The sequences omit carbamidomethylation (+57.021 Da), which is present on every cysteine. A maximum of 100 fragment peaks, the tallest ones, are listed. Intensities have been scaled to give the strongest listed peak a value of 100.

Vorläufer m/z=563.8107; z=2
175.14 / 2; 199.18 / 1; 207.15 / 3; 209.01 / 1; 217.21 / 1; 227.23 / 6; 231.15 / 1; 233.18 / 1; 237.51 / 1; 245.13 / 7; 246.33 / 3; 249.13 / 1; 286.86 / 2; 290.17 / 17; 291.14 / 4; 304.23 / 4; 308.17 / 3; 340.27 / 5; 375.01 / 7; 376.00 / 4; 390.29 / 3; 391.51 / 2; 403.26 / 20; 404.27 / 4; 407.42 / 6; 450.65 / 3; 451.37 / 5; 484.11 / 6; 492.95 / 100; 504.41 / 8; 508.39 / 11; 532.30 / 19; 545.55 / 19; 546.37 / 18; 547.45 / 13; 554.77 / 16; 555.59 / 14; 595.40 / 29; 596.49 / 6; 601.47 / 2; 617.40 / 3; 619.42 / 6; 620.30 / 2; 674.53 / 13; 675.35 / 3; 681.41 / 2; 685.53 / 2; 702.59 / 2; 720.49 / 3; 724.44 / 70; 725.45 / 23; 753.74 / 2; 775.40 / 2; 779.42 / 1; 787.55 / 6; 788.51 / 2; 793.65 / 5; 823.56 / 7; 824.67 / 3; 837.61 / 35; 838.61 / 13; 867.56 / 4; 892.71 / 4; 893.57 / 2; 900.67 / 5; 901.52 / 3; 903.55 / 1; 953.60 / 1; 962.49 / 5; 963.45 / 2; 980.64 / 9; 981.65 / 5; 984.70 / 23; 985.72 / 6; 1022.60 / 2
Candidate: AAFLESTFLK [near certain, 99%]
Modifications: none
Calculated monoisotopic mass: 1125.6070 Da
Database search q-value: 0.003
From protein: Nuclear receptor-binding protein 2 (NRBP2, Q9NSY0)
Protein positions: 486-495
Order not fixed by the main ion series: none
Fragment matches: 407.42 (y3 +FLK); 508.39 (y4 +T); 595.40 (y5 +S); 724.44 (y6 +E); 837.61 (y7 +L); 984.70 (y8 +F); 492.95 (y8^2); 290.17 (b3 +AAF); 403.26 (b4 +L); 532.30 (b5 +E); 619.42 (b6 +S); 720.49 (b7 +T); 867.56 (b8 +F); 980.64 (b9 +L); 390.29 (y3-NH3); 601.47 (b6-H2O); 962.49 (b9-H2O); 554.77 (prec-H2O^2); 404.27 (b4+i); 596.49 (y5+i); 620.30 (b6+i); 725.45 (y6+i); 838.61 (y7+i); 963.45 (b9-H2O+i); 981.65 (b9+i); 985.72 (y8+i)

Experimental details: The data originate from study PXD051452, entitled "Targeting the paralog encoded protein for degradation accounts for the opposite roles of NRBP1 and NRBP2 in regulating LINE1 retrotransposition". The material is from Homo sapiens. Sample details: strain: MCF-7; material: cells; extract: immunoprecipitate, in-gel trypsin digest. Proteins were subjected to digestion with trypsin. Fragment masses are of low resolution, good to about 0.5 m/z.